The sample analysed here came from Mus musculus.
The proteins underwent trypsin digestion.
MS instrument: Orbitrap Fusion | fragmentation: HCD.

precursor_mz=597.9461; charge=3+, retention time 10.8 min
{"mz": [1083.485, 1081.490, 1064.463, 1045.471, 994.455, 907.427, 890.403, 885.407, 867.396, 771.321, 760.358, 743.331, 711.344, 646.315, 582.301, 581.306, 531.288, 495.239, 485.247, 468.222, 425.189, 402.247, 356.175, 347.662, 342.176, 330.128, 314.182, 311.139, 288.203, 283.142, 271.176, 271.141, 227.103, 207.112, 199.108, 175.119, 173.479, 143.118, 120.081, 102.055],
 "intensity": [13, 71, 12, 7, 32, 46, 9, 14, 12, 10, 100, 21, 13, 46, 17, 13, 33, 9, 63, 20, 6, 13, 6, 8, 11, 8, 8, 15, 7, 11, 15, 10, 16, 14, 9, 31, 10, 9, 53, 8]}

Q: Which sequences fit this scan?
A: AK[GG]GNPESSFNDENLR
Confidence in the match: 99%

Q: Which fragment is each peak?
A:
m/z 102.055: imm E
m/z 120.081: imm F
m/z 175.119: y1
m/z 199.108: internal PE-CO
m/z 227.103: internal PE
m/z 271.176: y2-NH3
m/z 283.142: b5-NH3 2+
m/z 288.203: y2
m/z 314.182: b2
m/z 347.662: b6-NH3 2+
m/z 356.175: b6 2+
m/z 402.247: y3
m/z 468.222: b4-NH3
m/z 485.247: b4
m/z 531.288: y4
m/z 582.301: b5
m/z 646.315: y5
m/z 711.344: b6
m/z 743.331: y6-NH3
m/z 760.358: y6
m/z 867.396: b8-H2O
m/z 885.407: b8
m/z 890.403: y7-NH3
m/z 907.427: y7
m/z 994.455: y8
m/z 1064.463: y9-NH3
m/z 1081.490: y9